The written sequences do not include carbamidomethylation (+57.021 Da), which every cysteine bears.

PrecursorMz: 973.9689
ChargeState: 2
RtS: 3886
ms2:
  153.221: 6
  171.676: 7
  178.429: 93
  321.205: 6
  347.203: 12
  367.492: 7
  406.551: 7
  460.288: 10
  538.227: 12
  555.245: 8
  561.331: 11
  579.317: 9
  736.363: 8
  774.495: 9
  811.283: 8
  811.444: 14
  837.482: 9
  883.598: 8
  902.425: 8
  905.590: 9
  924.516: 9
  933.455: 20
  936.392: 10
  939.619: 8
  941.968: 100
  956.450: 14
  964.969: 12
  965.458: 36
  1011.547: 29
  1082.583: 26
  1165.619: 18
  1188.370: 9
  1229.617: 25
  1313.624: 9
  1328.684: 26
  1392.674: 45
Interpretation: [-17.0265]-QSNNKYM[+15.9949]ASSYLTLTAR, confident, 99%
Modified residues: cyclisation to pyroglutamate on the N-terminus and oxidation on M7
Mass error: +1.5 ppm
Cleavages seen: 9 of 16
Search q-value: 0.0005
Neutral mass: 1945.923 Da
Annotation: 347.203 y3; 460.288 y4; 538.227 b5-NH3; 555.245 b5; 561.331 y5; 837.482 y7; 924.516 y8; 936.392 b8; 941.968 prec-CH4SO++; 964.969 prec-H2O++; 965.458 prec-NH3++; 1011.547 y9; 1082.583 y10; 1165.619 y11-CH4SO; 1229.617 y11; 1328.684 y12-CH4SO; 1392.674 y12

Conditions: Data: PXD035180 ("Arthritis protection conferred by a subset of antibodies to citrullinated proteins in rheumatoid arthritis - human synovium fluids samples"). The sample comes from Homo sapiens. Experimental condition: material: synovial fluid, immunoprecipitated; clinical group: rheumatoid arthritis. The protein sample was treated with trypsin for digestion. The instrument was Orbitrap Fusion Lumos, and the fragmentation method was HCD.